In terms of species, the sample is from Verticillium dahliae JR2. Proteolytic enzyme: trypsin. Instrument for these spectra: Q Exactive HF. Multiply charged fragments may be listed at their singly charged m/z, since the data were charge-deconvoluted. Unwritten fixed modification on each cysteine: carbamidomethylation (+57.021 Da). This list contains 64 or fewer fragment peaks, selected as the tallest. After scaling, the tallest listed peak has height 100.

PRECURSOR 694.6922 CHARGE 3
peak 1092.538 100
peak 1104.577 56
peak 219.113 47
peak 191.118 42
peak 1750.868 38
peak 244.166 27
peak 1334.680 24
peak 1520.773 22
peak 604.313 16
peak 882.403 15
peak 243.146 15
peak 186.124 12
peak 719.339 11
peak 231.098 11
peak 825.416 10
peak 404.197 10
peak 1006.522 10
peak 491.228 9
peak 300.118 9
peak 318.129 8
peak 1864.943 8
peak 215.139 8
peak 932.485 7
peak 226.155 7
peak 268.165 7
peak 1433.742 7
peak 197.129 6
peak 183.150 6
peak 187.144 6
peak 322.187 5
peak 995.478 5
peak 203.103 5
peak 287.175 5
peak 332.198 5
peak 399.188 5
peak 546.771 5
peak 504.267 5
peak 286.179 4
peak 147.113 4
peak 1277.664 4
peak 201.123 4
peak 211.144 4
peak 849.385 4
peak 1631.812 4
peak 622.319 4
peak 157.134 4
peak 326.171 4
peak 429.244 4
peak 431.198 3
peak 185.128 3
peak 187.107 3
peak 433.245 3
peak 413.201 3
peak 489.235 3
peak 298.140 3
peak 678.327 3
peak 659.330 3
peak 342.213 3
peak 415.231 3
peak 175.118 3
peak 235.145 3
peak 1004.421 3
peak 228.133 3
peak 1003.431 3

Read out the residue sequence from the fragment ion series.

For precursor m/z 694.6922 and charge 3+: neutral mass 2081.055 Da.

The y series goes from the C-terminus, and its starting value is water plus a proton (19.018):
y1 147.113: +128.095 = K
y2 244.166: +97.053 = P
y3 404.197: +160.031 = C(+57.02)
y4 491.228: +87.031 = S
y5 604.313: +113.085 = L/I
y6 719.339: +115.026 = D
y7 882.403: +163.064 = Y
y8 995.478: +113.075 = L/I
y9 1092.538: +97.060 = P
y11 1277.664: +185.126 = a gap consistent with G + K
y12 1334.680: +57.016 = G
y13 1433.742: +99.062 = V
y14 1520.773: +87.031 = S
y16 1750.868: +230.095 = a gap consistent with E + T, or M + V
MH+ exceeds the last y ion by 331.19, corresponding to a gap, left open

Take a proton (1.007) as the start and read the b series from the N-terminus:
b2 219.113: +218.106 = a gap consistent with A + F
b3 332.198: +113.085 = L/I
b4 433.245: +101.047 = T

Joining the ladders at b 433.245 and y 1520.773: 129.05 = E

These singly charged ions give only part of the sequence: (218.106 Da)LTESVG(185.126 Da)PLYDLSCPK. I and L are not distinguished.

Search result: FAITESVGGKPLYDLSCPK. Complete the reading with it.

The gap of 218.106 is FA, calculated 218.106.
The gap of 185.126 is GK, calculated 185.116.
The peptide's calculated mass is 2081.050 Da.

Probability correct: 0.99
Assigned peaks: 1092.538 is y9, 219.113 is b2, 191.118 is a2, 1750.868 is y16, 244.166 is y2, 1334.680 is y12, 1520.773 is y14, 604.313 is y5, 882.403 is y7, 243.146 is internal GGK, 186.124 is internal GK, 719.339 is y6, 231.098 is internal TE, 825.416 is y15++, 404.197 is y3, 491.228 is y4, 300.118 is internal TES-H2O, 318.129 is internal TES, 215.139 is internal IT, 932.485 is y17++, 226.155 is y2-H2O, 1433.742 is y13, 197.129 is internal IT-H2O, 183.150 is internal PL-CO, 187.144 is internal IT-CO, 995.478 is y8, 203.103 is internal TE-CO, 332.198 is b3, 546.771 is y9++, 147.113 is y1, 1277.664 is y11, 201.123 is internal LS, 211.144 is internal PL, 1631.812 is y15-H2O, 157.134 is internal AI-CO, 185.128 is internal AI, 187.107 is internal SV, 433.245 is b4, 489.235 is internal PLYD, 659.330 is y12-NH3++, 342.213 is internal VGGK, 415.231 is b4-H2O